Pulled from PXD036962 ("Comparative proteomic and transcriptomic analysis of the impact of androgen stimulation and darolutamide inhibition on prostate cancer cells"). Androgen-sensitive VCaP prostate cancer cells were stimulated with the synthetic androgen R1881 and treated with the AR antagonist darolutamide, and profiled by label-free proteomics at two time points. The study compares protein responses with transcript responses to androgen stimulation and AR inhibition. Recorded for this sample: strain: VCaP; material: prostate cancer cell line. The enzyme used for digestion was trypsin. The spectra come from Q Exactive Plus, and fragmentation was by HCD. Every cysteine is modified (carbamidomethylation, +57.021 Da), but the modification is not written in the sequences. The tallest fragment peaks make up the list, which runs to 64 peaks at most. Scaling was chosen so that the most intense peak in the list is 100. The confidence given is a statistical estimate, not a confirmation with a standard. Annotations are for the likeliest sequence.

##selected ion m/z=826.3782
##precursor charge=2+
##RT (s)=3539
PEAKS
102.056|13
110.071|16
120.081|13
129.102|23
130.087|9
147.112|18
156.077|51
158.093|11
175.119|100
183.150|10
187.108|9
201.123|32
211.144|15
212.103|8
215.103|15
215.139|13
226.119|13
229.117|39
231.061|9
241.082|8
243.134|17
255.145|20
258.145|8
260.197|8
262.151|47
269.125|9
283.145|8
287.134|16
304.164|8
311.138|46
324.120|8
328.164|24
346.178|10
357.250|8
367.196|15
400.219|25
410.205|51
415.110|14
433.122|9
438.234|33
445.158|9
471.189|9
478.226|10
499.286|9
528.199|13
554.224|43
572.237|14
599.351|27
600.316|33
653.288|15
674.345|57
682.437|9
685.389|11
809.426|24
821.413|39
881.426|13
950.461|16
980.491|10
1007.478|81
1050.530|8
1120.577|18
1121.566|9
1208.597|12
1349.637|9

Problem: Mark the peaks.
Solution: E immonium (102.056), F immonium (120.081), y_1-NH3 (158.093), y_1 (175.119), a_2 (187.108), b_2 (215.103), internal SLG (258.145), y_2 (262.151), internal DDDS (433.122), b_4 (445.158), y_4 (478.226), y_6 (674.345), y_7 (821.413), y_8 (950.461), y_9 (1007.478), y_10 (1120.577)

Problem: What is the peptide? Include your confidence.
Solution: VDDDSLGEFPVTN(+0.98)SR
Probability: 0.99